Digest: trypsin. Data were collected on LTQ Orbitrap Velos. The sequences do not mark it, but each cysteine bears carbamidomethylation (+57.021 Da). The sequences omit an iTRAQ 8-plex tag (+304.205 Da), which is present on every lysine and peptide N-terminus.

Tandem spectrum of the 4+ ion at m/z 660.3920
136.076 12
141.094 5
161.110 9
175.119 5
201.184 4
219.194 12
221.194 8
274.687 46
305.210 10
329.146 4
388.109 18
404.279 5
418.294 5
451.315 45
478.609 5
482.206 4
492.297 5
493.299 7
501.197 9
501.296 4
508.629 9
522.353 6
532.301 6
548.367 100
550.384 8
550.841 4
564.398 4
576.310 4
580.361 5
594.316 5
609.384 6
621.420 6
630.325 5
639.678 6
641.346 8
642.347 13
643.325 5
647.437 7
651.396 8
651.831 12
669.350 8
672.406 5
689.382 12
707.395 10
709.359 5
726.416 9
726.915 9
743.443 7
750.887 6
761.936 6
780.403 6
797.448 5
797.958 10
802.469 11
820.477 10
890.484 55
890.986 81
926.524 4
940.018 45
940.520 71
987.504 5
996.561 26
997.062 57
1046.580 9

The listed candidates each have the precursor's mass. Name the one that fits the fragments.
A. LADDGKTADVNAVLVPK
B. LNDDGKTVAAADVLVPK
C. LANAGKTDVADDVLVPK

Answer: B, LNDDGKTVAAADVLVPK.

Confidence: 99%
Fragment ions:
274.687 y2++
305.210 intact tag
329.146 int(AAAD)
418.294 b1
451.315 y1
548.367 y2
647.437 y3
726.416 b8++
726.915 b8++ isotope
761.936 b9++
797.448 b10++
890.484 b12++
890.986 b12++ isotope
940.018 b13++
940.520 b13++ isotope
996.561 b14++
997.062 b14++ isotope